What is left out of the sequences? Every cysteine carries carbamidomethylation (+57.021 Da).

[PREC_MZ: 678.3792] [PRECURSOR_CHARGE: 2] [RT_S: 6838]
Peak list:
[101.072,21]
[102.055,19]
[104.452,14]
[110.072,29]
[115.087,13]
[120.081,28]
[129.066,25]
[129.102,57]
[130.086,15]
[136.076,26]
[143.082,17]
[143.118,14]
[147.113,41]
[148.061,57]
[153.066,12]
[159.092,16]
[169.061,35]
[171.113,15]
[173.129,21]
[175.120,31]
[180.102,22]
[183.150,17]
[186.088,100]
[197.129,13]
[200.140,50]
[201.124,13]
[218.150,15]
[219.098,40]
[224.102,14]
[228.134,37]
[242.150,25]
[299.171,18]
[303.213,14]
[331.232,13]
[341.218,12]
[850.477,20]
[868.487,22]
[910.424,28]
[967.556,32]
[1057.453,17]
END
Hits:
- GALNKPTVSVVAAE | strong
Chemical formula: C59H102N16O20
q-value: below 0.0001
From protein: Large ribosomal subunit protein bL27 (rpmA, Q7WQL7)
Protein positions: 73-86
Explained peaks: 101.072 = a2, 102.055 = imm(E), 129.066 = b2, 148.061 = y1, 219.098 = y2, 242.150 = b3, 299.171 = internal ALN, 341.218 = internal VVAA, 850.477 = b9-H2O, 868.487 = b9, 967.556 = b10

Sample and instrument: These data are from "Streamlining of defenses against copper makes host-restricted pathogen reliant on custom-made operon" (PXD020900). Derived from Bordetella bronchiseptica. The sample: material: cells; medium: Stainer-Scholte medium. Digestion was done with trypsin. Run on Q Exactive.